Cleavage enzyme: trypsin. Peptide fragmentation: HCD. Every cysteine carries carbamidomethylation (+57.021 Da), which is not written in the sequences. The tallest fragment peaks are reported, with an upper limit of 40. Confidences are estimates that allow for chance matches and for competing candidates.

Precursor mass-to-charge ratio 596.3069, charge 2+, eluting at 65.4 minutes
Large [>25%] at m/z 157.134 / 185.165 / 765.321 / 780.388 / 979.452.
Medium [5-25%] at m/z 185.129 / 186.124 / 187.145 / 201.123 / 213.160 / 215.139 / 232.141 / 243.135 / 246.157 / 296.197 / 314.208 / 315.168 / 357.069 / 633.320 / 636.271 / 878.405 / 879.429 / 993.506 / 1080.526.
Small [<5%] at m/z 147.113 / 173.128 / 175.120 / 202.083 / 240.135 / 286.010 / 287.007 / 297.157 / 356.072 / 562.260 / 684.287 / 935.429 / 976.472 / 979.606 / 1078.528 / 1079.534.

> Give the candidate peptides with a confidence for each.
IVTLECTEAR (confidence 0.99)

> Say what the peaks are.
- 175.12: y(1)
- 246.16: y(2)
- 765.32: y(6)
- 878.41: y(7)
- 979.45: y(8)
- 1078.53: y(9)
- 213.16: b(2)
- 314.21: b(3)
- 296.20: b(3)-H2O
- 185.17: a(2)
- 173.13: int VT-CO
- 187.15: int TL-CO
- 201.12: int VT
- 215.14: int TL
- 243.14: int LE
- 1079.53: y(9)+i

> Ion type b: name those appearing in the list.
b2 and b3.

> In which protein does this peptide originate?
Large ribosomal subunit protein bL33 (rpmG, A0A1Z3N7D4, Bdellovibrio bacteriovorus), residues 9 to 18.